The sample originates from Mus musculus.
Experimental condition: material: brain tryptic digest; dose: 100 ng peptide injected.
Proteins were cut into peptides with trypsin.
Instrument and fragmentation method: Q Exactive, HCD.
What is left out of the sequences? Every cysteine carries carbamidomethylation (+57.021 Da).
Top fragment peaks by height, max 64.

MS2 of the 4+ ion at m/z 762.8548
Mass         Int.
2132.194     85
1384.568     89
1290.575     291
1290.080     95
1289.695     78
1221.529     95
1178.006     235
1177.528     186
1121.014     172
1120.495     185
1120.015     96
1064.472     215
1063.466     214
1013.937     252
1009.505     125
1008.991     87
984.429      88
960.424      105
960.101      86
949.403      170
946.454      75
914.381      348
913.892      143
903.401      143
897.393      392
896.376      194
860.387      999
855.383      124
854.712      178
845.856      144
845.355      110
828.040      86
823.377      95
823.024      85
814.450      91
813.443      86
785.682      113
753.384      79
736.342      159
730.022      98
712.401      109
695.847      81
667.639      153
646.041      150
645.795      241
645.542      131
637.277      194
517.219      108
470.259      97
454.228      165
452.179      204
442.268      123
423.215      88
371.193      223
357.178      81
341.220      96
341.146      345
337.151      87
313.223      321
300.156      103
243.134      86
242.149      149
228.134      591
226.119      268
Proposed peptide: VAGLEPQDLVEAHGTFYTSHCVNTSCR
Assignment confidence: 0.99
Mass error: +1.2 ppm
Matched intensity: 54%
Organism: Mus musculus
Residues the ladder does not order: V1-A2, G14-F16, T18-S19, N23-R27
Marked peaks: 637.277 = y5; 736.342 = y6; 896.376 = y7; 517.219 = y8^2; 1221.529 = y10; 1384.568 = y11; 845.355 = y14^2; 913.892 = y15^2; 949.403 = y16^2; 1013.937 = y17^2; 1063.466 = y18^2; 1120.015 = y19^2; 1177.528 = y20^2; 828.040 = y21^3; 1290.080 = y22^2; 860.387 = y22^3; 903.401 = y23^3; 960.101 = y25^3; 228.134 = b3; 341.220 = b4; 470.259 = b5; 313.223 = a4; 442.268 = a5; 242.149 = AGL internal; 300.156 = GLE internal; 341.146 = PQD internal; 357.178 = QDL internal; 371.193 = AGLE internal; 454.228 = PQDL internal; 845.856 = y14^2 M+1